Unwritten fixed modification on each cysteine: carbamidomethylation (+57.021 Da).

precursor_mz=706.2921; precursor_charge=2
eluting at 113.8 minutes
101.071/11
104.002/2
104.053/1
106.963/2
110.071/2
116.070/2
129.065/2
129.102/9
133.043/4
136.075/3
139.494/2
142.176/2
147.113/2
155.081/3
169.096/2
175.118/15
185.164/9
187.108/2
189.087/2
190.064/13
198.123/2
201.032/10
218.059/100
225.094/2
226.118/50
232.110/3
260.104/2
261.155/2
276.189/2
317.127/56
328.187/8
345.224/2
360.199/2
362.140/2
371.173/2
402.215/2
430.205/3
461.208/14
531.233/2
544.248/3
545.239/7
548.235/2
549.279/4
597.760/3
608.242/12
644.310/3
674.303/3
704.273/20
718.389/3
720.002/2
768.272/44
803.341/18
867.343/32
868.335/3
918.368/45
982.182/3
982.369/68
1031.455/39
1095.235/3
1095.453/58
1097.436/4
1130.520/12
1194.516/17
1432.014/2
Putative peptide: GCVLDVCM[Oxidation]GGGDR
Reliability: 99%
Also possible: n/a
Modifications: oxidation on M8
Chemical formula: C53H90N18O21S3
Theoretical neutral mass: 1410.5690 Da
Precursor mass error: +0.5 ppm
Cleavages seen: 8 of 12
Protein's organism: Homo sapiens
Order taken from the database: G1-C2, G9-D12
Peak identities:
immonium M	104.053
immonium C(cam)	133.043
y1	175.118
a2	190.064
b2	218.059
internal-CV-28	232.110
internal-CV	260.104
b3	317.127
internal-VLD	328.187
y5	461.208
y6-64	544.248
b5	545.239
y10(2+)	548.235
y11(2+)	597.760
y6	608.242
b6	644.310
y7-64	704.273
y7	768.272
y8-64	803.341
y8	867.343
y9-64	918.368
y9	982.369
y10-64	1031.455
y10	1095.453
y11-64	1130.520
y11	1194.516

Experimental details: Biological source: Homo sapiens. Sample conditions: fraction: 09. Protease for the digest: trypsin. Ion dissociation was performed by HCD.